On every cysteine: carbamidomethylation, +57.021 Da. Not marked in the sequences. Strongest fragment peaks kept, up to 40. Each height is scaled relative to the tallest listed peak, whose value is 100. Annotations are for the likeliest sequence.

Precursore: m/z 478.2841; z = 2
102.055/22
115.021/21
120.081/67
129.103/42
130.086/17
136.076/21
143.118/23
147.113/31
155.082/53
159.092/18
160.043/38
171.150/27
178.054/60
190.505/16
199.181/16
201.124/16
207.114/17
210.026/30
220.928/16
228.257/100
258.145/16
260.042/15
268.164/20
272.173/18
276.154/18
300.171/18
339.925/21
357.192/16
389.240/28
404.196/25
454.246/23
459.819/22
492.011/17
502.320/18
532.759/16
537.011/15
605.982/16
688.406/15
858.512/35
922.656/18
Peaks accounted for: 147.113 (y1 +K), 276.154 (y2 +E), 389.240 (y3 +L), 502.320 (y4 +I), 688.406 (y5 +W), 858.512 (y7 +GL), 155.082 (b2 +PG), 268.164 (b3 +L), 454.246 (b4 +W), 129.103 (y1-18), 130.086 (y1-17), 258.145 (y2-18), 357.192 (internal GLW), 102.055 (E immonium), 159.092 (W immonium)
Suggested sequence: PGLWILEK
Posterior probability: 0.99
Runners-up: n/a
Mods: none | Formula: C47H74N10O11 | Monoisotopic mass: 954.5539 Da | Bond coverage: 7 of 7 | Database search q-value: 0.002 | Residues the ladder does not order: none

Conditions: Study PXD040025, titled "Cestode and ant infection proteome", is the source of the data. The analysed material came from Temnothorax nylanderi. Haemolymph in ammonium bicarbonate, reduced (DTT), alkylated (iodoacetamide), LysC/trypsin digested, C18 StageTip; nanoLC 50 cm C18, 90 min gradient, Orbitrap Exploris 480 Top20 DDA with HCD. The proteins underwent trypsin digestion. Fragmentation was done with HCD.